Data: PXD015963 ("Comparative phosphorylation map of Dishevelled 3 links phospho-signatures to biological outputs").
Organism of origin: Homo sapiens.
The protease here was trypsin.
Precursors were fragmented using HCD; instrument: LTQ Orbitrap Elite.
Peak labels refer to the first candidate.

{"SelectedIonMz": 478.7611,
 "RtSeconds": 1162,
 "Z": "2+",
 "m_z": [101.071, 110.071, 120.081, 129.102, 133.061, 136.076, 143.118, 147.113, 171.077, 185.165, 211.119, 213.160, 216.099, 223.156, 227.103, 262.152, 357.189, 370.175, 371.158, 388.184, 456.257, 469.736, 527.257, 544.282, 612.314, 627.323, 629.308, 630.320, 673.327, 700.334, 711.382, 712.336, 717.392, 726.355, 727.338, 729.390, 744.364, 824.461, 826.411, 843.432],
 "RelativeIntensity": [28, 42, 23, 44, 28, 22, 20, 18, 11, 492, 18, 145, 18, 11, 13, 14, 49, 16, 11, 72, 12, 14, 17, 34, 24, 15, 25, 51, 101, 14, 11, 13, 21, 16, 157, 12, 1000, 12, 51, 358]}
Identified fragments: {"133.06": "y1 +N", "388.18": "y4 +PGT", "544.28": "y5 +R", "673.33": "y6 +E", "744.36": "y7 +A", "843.43": "y8 +V", "213.16": "b2 +IV", "824.46": "b8", "216.10": "y2-H2O", "370.18": "y4-H2O", "371.16": "y4-NH3", "527.26": "y5-NH3", "726.36": "y7-H2O", "727.34": "y7-NH3", "826.41": "y8-NH3", "185.17": "a2", "357.19": "int. AER", "456.26": "int. VAER"}
Match: IVAERPGTN
Probability: 99%
PTMs: none
Elemental formula: C40H69N13O14
Calculated mass: 955.5087 Da
Precursor mass error: -1.1 ppm
Intensity explained: 85%
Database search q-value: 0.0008
Source protein: Transcription intermediary factor 1-beta (TRIM28, Q13263)
Residues: 408-416
Precursor neutral mass: 955.508 Da
Cleavage: one end was not made by the enzyme
Order taken from the database: P6-T8